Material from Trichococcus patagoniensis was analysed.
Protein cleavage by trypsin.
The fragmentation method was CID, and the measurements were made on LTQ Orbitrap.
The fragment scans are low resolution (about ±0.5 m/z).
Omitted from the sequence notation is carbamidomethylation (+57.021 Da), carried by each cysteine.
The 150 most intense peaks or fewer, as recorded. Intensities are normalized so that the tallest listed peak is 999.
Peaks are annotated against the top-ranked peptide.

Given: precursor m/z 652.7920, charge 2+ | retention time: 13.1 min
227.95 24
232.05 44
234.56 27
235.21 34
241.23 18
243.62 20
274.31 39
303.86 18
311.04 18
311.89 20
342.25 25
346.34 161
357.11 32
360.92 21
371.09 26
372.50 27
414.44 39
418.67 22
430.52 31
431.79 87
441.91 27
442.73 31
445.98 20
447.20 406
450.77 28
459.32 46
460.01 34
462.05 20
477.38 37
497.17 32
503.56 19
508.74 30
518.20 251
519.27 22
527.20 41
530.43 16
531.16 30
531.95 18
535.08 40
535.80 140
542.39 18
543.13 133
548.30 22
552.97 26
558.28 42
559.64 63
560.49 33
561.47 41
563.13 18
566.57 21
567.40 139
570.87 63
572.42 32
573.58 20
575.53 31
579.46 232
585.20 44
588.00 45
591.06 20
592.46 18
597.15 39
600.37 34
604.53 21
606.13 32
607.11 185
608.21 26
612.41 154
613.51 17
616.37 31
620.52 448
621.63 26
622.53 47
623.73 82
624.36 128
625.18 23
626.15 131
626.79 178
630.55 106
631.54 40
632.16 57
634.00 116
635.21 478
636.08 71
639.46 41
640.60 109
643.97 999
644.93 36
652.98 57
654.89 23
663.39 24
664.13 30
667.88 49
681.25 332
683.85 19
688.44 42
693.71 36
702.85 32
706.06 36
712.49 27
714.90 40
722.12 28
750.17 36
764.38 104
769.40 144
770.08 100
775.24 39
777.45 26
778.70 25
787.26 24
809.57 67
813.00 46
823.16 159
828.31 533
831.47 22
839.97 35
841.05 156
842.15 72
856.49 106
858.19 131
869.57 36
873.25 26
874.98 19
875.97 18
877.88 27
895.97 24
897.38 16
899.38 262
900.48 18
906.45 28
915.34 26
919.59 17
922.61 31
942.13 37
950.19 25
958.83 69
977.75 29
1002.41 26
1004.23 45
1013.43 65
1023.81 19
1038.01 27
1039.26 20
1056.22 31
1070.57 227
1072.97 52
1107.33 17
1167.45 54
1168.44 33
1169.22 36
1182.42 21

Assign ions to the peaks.
232.05 is y(2); 346.34 is y(3); 447.20 is y(4); 518.20 is y(5); 681.25 is y(6); 828.31 is y(7); 899.38 is y(8); 1013.43 is y(9); 1070.57 is y(10); 535.80 is y(10) 2+; 579.46 is y(11) 2+; 235.21 is b(2); 624.36 is b(6); 787.26 is b(7); 858.19 is b(8); 607.11 is b(6)-NH3; 769.40 is b(7)-H2O; 643.97 is precursor-H2O 2+; 519.27 is y(5) isotope; 608.21 is b(6)-NH3 isotope; 625.18 is b(6) isotope; 900.48 is y(8) isotope

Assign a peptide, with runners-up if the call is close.
FSGNAM[Oxidation]YATNGR
Reliability: 99%